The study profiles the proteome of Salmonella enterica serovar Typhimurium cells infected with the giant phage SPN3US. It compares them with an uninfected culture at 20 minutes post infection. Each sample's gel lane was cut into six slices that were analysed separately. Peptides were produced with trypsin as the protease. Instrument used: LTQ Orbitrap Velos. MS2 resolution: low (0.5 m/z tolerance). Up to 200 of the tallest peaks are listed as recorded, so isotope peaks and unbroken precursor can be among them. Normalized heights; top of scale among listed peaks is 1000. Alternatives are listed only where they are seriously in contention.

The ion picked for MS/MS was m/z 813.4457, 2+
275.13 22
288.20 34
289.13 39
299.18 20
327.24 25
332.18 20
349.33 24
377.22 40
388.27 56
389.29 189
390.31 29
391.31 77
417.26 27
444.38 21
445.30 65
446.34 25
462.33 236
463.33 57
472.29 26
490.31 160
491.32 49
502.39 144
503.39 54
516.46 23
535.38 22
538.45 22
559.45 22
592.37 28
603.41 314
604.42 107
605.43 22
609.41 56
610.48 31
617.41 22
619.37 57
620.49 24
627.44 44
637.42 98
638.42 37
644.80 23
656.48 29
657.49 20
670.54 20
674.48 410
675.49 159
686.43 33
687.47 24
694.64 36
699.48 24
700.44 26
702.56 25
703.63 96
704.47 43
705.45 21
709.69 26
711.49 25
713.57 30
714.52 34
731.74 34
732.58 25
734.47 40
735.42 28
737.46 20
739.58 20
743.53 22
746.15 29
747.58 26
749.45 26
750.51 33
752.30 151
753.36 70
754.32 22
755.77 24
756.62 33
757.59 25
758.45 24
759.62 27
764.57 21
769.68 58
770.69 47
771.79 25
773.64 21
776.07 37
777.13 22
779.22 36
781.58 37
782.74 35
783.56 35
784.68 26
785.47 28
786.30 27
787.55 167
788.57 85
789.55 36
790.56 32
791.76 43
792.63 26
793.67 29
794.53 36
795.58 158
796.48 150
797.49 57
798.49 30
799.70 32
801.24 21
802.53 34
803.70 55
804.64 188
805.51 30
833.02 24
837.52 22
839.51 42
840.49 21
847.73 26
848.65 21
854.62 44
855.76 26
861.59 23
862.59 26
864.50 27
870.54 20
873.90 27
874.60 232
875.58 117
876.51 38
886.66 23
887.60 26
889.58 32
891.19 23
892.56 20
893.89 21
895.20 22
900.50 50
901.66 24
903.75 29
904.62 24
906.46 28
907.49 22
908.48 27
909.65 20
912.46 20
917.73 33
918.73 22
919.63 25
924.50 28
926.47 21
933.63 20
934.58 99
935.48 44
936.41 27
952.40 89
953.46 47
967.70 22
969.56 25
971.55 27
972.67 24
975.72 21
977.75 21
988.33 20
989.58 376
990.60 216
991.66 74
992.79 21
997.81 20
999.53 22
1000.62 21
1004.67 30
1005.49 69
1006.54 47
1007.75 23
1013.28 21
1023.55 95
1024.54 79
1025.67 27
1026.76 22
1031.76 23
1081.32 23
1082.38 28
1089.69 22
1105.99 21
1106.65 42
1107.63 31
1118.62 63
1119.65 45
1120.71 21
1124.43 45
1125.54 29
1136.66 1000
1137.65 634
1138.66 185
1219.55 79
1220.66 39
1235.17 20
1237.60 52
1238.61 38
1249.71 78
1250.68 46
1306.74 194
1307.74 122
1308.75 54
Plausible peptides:
#1 YGVGIFDSLATLTLR - 65%
#2 YGVGIFDSIATLTLR - 30%
The I/L forms fit the peaks equally well.
Ion assignments (best match): 288.20 [y2] | 377.22 [b4] | 389.29 [y3] | 390.31 [y3 iso1] | 462.33 [a5] | 472.29 [b5-H2O] | 490.31 [b5] | 491.32 [b5 iso1] | 502.39 [y4] | 503.39 [y4 iso1] | 603.41 [y5] | 604.42 [y5 iso1] | 609.41 [a6] | 619.37 [b6-H2O] | 620.49 [b6-H2O iso1] | 637.42 [b6] | 638.42 [b6 iso1] | 674.48 [y6] | 675.49 [y6 iso1] | 703.63 [y13^2] | 752.30 [b7] | 753.36 [b7 iso1] | 787.55 [y7] | 788.57 [y7 iso1] | 804.64 [precursor-H2O^2] | 839.51 [b8] | 840.49 [b8 iso1] | 874.60 [y8] | 875.58 [y8 iso1] | 934.58 [b9-H2O] | 935.48 [b9-H2O iso1] | 952.40 [b9] | 953.46 [b9 iso1] | 971.55 [y9-H2O] | 989.58 [y9] | 990.60 [y9 iso1] | 1023.55 [b10] | 1024.54 [b10 iso1] | 1118.62 [y10-H2O] | 1136.66 [y10] | 1137.65 [y10 iso1] | 1249.71 [y11] | 1250.68 [y11 iso1] | 1306.74 [y12] | 1307.74 [y12 iso1]